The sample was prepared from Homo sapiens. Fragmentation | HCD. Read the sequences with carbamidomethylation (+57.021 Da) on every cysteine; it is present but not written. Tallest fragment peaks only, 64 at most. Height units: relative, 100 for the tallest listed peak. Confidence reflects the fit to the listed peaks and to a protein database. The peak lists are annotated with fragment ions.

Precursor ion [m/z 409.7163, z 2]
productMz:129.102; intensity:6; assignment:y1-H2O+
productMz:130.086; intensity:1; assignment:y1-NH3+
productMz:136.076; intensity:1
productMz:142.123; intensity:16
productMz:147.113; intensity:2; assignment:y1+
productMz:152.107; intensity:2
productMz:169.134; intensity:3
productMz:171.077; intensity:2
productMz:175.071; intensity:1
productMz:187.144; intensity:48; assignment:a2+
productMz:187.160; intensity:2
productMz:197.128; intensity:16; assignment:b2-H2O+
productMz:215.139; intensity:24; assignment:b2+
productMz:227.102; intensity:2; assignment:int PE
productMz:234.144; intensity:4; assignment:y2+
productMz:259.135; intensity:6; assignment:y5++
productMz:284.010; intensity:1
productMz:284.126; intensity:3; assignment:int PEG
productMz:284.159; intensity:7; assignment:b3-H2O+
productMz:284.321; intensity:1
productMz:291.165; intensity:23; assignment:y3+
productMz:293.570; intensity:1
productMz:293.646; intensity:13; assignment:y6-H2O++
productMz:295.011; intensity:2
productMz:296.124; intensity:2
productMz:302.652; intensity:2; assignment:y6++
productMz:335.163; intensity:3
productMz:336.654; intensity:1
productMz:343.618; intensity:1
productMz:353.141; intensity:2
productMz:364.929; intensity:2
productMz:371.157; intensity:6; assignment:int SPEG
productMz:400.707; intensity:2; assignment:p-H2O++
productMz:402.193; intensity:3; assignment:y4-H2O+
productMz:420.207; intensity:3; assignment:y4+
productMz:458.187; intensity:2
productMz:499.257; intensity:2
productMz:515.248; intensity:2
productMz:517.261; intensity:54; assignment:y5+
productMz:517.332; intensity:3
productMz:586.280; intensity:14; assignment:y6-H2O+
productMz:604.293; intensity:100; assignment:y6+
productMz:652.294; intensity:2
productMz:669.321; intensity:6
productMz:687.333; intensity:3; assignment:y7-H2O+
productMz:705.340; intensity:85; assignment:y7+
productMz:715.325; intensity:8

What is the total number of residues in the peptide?
A total of 8 residues.

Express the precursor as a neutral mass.
Neutral mass: 817.418 Da; formula: (m/z − 1.00728) × 2.

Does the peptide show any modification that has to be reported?
No modification to report.

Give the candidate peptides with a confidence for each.
ITSPEGSK 99%

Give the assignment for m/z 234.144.
m/z 234.144 is y2+: the last 2 residues (SK), charge 1+.

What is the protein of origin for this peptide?
Protein phosphatase methylesterase 1 (PPME1, Q9Y570), residues 241 to 248.